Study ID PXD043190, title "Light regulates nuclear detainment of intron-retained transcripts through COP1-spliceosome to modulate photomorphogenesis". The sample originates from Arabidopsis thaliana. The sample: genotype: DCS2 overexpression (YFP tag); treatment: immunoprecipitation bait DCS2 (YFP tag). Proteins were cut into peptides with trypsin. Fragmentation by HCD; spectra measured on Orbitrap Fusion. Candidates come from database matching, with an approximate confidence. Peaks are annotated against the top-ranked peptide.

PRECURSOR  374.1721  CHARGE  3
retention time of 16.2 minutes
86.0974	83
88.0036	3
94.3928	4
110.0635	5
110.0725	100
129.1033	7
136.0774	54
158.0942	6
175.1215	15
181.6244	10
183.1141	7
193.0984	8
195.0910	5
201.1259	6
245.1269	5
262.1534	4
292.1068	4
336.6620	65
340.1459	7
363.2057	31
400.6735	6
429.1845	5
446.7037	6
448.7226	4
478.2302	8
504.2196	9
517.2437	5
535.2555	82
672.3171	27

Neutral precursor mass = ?
1119.494 Da, calculated as (m/z − 1.00728) × 3.

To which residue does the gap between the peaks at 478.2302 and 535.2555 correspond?
The separation is 57.0253, consistent with glycine (G) at residue mass 57.0215.

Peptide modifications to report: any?
No modification to report.

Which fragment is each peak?
86.0974 = Imm-L/I; 110.0725 = Imm-H; 136.0774 = Imm-Y; 158.0942 = y1-NH3; 175.1215 = y1; 195.0910 = HG internal; 201.1259 = a2; 245.1269 = y2-NH3; 262.1534 = y2; 336.6620 = y6++; 363.2057 = y3; 446.7037 = y8++; 478.2302 = y4; 504.2196 = y9++; 517.2437 = y5-H2O; 535.2555 = y5; 672.3171 = y6

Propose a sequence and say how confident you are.
LDGYHGDTSR
Est. probability: 99%

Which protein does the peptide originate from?
Methionine aminopeptidase 1B, chloroplastic (MAP1B, Q9FV52), residues 221 to 230 (shared; other genes: 5).

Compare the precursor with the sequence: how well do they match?
Theoretical m/z 374.1721; mass error 0.0 ppm.

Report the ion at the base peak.
The ion Imm-H accounts for m/z 110.0725: the immonium ion of histidine.

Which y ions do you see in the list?
y1, y2, y3, y4, y5, y6, y8 and y9.